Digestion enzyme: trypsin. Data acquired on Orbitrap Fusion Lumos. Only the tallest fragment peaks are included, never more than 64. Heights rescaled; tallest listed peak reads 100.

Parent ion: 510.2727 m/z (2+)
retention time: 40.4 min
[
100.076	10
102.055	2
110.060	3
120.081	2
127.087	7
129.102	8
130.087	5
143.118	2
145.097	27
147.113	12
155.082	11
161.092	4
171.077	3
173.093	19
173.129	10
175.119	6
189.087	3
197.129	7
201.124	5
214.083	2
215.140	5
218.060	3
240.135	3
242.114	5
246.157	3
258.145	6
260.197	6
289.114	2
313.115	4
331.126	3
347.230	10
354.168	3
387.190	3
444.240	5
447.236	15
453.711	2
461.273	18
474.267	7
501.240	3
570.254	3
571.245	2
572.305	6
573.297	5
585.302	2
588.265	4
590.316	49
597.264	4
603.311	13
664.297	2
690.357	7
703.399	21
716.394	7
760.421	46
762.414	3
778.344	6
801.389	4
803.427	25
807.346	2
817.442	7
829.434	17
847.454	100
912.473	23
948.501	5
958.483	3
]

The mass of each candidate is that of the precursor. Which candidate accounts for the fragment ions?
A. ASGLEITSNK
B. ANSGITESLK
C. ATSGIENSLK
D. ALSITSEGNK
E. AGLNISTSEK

It's C: ATSGIENSLK.

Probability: 0.99
Assigned peaks: 147.11: y1; 260.20: y2; 347.23: y3; 461.27: y4; 590.32: y5; 703.40: y6; 760.42: y7; 847.45: y8; 948.50: y9; 173.09: b2; 129.10: y1-18; 130.09: y1-17; 572.31: y5-18; 155.08: b2-18; 242.11: b3-18; 145.10: a2; 161.09: internal TS-28; 171.08: internal TS-18; 173.13: internal SL-28; 189.09: internal TS; 201.12: internal SL; 240.14: internal SGI-18; 258.15: internal SGI; 313.12: internal ENS-18; 331.13: internal ENS; 387.19: internal SGIE; 102.06: imm E